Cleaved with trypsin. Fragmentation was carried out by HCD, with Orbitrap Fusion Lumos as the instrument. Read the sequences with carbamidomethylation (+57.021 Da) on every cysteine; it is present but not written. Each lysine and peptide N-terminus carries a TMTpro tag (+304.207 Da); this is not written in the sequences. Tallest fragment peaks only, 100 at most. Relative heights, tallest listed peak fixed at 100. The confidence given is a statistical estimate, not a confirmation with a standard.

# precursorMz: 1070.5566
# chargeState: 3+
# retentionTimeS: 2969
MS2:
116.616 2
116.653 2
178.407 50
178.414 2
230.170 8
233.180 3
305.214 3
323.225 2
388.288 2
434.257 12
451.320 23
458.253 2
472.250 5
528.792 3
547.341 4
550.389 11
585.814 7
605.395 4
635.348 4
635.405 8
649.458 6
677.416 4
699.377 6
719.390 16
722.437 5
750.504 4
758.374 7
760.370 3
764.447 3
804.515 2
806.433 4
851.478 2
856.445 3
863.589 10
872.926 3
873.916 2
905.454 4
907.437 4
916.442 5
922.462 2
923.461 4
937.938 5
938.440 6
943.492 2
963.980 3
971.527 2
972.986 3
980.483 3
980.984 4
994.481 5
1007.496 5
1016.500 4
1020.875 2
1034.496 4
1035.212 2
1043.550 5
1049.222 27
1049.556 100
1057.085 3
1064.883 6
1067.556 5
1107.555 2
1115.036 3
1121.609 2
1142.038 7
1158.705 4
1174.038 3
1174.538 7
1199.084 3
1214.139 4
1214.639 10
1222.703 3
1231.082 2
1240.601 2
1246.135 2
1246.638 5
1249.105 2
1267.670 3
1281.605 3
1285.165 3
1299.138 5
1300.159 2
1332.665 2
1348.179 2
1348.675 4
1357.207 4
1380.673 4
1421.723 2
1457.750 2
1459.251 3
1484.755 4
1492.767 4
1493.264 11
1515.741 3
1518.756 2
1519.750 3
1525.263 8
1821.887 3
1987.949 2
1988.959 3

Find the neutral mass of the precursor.
3208.648 Da, from (m/z − 1.00728) × 3.

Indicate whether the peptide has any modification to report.
Yes, oxidation on M18.

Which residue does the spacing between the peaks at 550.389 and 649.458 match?
Taking the difference yields 99.069, in agreement with valine (V), residue mass 99.068.

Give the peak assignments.
451.320 = y1 +K; 550.389 = y2 +V; 649.458 = y3 +V; 750.504 = y4 +T; 863.589 = y5 +L; 1222.703 = y8 +PM[+15.9949]D; 1246.135 = y20++; 434.257 = b1 +E; 547.341 = b2 +I; 719.390 = b4 +GD; 905.454 = b6 +GE; 1034.496 = b7 +E; 760.370 = b12++; 937.938 = b15++ +PEE; 1987.949 = b16 +I; 994.481 = b16++; 1174.038 = b19++ +PM[+15.9949]D; 1158.705 = y8-CH4SO; 1214.139 = y20-CH4SO++; 1049.222 = prec-CH4SO+++; 1064.883 = prec-NH3+++; 305.214 = whole tag; 938.440 = b15++ iso1; 1049.556 = prec-CH4SO+++ iso1; 1174.538 = b19++ iso1; 1214.639 = y20-CH4SO++ iso1; 1246.638 = y20++ iso1; 1988.959 = b16 iso1

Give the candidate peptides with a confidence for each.
1. EIGDGEEGSGQRPEEIPM[+15.9949]DLTVVK | very strong, 99%
Probable co-eluting peptide: DRWPEVSPEDTQSLSLSEESPSK/3 at m/z 1071.21, with 635.405 = y3; 722.437 = y4; 851.478 = y5; 1067.556 = y7; 1267.670 = y9; 1515.741 = b10